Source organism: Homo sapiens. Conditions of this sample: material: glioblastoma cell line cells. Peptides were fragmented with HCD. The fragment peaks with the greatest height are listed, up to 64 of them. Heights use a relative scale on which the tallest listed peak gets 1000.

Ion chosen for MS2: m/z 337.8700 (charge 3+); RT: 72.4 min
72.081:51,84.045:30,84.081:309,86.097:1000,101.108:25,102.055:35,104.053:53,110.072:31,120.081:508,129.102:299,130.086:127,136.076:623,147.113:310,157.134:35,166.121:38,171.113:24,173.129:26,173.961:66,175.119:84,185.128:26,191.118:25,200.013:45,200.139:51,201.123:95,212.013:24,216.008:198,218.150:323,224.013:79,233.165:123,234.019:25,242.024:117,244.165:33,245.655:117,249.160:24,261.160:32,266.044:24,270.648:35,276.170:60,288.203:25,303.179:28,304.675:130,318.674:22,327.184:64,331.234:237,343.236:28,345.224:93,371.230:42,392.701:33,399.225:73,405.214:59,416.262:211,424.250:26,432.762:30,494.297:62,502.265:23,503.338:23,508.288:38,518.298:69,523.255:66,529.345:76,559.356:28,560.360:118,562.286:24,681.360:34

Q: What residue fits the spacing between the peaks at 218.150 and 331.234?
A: The gap is 113.084, which matches leucine or isoleucine (L/I), residue mass 113.084.

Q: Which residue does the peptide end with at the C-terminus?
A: Lysine, K.

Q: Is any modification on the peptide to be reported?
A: No modification to report.

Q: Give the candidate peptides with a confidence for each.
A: {"FKELYLAK": 0.99}

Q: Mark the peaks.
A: 86.10 L/I immonium, 136.08 Y immonium, 120.08 F immonium, 218.15 y2, 147.11 y1, 84.08 K-17 immonium, 129.10 y1-18, 331.23 y3, 130.09 y1-17, 201.12 y2-17, 518.30 b4, 494.30 y4, 276.17 b2, 405.21 b3, 200.14 y2-18, 371.23 internal KEL, 166.12 y3^2+, 102.06 E immonium, 157.13 internal LA-28, 681.36 b5, 84.05 E-18 immonium, 432.76 y7^2+, 185.13 internal LA, 424.25 y7-17^2+, 101.11 K immonium

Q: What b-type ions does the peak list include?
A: b2, b3, b4 and b5.

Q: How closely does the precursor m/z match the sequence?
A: The m/z calculates to 337.8673, so the error is +8.0 ppm.

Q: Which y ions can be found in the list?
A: y1, y2, y3, y4 and y7.